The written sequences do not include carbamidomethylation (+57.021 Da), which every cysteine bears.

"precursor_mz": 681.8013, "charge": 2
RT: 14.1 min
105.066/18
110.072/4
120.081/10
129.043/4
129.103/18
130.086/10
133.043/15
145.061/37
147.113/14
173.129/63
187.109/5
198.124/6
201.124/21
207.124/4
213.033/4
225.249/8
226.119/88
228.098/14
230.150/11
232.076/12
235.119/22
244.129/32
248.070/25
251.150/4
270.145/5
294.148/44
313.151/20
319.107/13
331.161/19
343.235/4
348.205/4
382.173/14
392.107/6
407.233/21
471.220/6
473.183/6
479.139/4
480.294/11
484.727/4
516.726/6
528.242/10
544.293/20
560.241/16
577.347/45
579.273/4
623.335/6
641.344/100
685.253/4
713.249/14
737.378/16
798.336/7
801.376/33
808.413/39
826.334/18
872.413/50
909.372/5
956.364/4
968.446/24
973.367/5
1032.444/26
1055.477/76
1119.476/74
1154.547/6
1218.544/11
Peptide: (+43.01)-TVSCACPHLM(+15.99)K
Reliability: 90%
Formula: C54H91N17O18S3
Source protein: Prolow-density lipoprotein receptor-related protein 1 (Lrp1, Q91ZX7)
Precursor neutral mass: 1361.588 Da
Stretches of unproven order: none
Fragment matches:
| m/z | ion |
|---|---|
| 110.072 | imm H |
| 129.103 | y1-H2O |
| 130.086 | y1-NH3 |
| 133.043 | imm C(cam) |
| 145.061 | b1 |
| 147.113 | y1 |
| 187.109 | int VS |
| 207.124 | int PH-CO |
| 226.119 | b2-H2O |
| 230.150 | y2-CH4SO |
| 232.076 | int CA |
| 235.119 | int PH |
| 244.129 | b2 |
| 248.070 | int SC |
| 251.150 | int HL |
| 294.148 | y2 |
| 313.151 | b3-H2O |
| 319.107 | int SCA |
| 331.161 | b3 |
| 343.235 | y3-CH4SO |
| 348.205 | int PHL |
| 392.107 | int CAC |
| 407.233 | y3 |
| 473.183 | b4-H2O |
| 479.139 | int SCAC |
| 480.294 | y4-CH4SO |
| 484.727 | y8-CH4SO++ |
| 516.726 | y8++ |
| 528.242 | y9-CH4SO++ |
| 544.293 | y4 |
| 560.241 | y9++ |
| 577.347 | y5-CH4SO |
| 641.344 | y5 |
| 737.378 | y6-CH4SO |
| 801.376 | y6 |
| 808.413 | y7-CH4SO |
| 872.413 | y7 |
| 956.364 | b8 |
| 968.446 | y8-CH4SO |
| 1032.444 | y8 |
| 1055.477 | y9-CH4SO |
| 1119.476 | y9 |
| 1154.547 | y10-CH4SO |
| 1218.544 | y10 |

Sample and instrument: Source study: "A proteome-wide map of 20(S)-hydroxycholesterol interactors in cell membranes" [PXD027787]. Species sampled: Mus musculus. Sample conditions: strain: NIH3T3; material: cell lysate; extract: biotinylated 20(S)-hydroxycholesterol probe pulldown. The proteins underwent trypsin digestion. Fragmentation: HCD.